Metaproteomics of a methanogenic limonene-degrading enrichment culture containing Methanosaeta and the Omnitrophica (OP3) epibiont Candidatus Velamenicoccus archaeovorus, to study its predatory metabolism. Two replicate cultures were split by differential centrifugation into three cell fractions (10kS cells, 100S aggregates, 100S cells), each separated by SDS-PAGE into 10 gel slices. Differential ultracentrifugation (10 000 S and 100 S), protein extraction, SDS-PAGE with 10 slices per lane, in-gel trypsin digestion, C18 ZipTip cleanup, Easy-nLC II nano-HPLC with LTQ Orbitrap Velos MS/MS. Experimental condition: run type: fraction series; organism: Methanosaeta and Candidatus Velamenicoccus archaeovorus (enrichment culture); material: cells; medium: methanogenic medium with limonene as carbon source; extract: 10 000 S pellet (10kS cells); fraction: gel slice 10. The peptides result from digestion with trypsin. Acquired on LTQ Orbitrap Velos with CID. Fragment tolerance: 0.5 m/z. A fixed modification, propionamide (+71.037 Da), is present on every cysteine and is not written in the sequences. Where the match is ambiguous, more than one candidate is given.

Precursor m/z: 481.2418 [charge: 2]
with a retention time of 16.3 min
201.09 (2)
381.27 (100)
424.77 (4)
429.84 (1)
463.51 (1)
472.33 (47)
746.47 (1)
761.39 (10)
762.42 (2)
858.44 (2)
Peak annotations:
761.39  y6
381.27  y6(2+)
424.77  y7(2+)
201.09  b2
472.33  p-H2O(2+)
762.42  y6 13C
Putative IDs:
#1 LSPM(ox)ENVR (90%)
Calculated monoisotopic mass: 960.4699 Da
Precursor mass error: -0.9 ppm
Cleavages seen: 2 of 7
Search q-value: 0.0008
Stretches of unproven order: P3-R8